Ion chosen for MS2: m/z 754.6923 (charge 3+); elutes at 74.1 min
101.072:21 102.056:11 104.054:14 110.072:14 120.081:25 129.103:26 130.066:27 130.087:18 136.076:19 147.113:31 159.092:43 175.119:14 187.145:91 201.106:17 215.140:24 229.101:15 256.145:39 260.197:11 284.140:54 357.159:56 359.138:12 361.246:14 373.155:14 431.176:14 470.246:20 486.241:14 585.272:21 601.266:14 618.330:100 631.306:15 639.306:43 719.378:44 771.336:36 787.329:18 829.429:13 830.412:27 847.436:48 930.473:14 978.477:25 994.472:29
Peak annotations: 147.113 -> y1, 260.197 -> y2, 361.246 -> y3, 618.330 -> y5, 719.378 -> y6, 847.436 -> y7, 994.472 -> y8, 639.306 -> y10++, 215.140 -> b2, 129.103 -> y1-H2O, 130.087 -> y1-NH3, 829.429 -> y7-H2O, 830.412 -> y7-NH3, 930.473 -> y8-CH4SO, 187.145 -> a2, 201.106 -> internal PM-CO, 229.101 -> internal PM, 256.145 -> internal PW-CO, 284.140 -> internal PW, 357.159 -> internal PMQ, 359.138 -> internal TPC[Carbamidomethyl], 431.176 -> internal PWM[Oxidation], 470.246 -> internal LPMQ, 585.272 -> internal PMQID, 101.072 -> immonium Q, 102.056 -> immonium E, 104.054 -> immonium M, 159.092 -> immonium W
Peptide: TLPMQIDGEPWM[Oxidation]QTPC[Carbamidomethyl]TIK (likely) / TLPM[Oxidation]QIDGEPWMQTPC[Carbamidomethyl]TIK (long shot)
The doubt is over which residue is modified.
Source protein: Diacylglycerol kinase alpha (DGKA, P23743)
Location: 692-710
Protein's organism: Homo sapiens
Neutral mass: 2261.055 Da

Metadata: Sample from Homo sapiens. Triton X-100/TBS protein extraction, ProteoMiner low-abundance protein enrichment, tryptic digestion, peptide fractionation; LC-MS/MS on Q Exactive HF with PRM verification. Recorded for this sample: material: bladder tissue; method: LC-MS/MS, Q Exactive HF. Digestion enzyme: trypsin. The fragmentation method was HCD.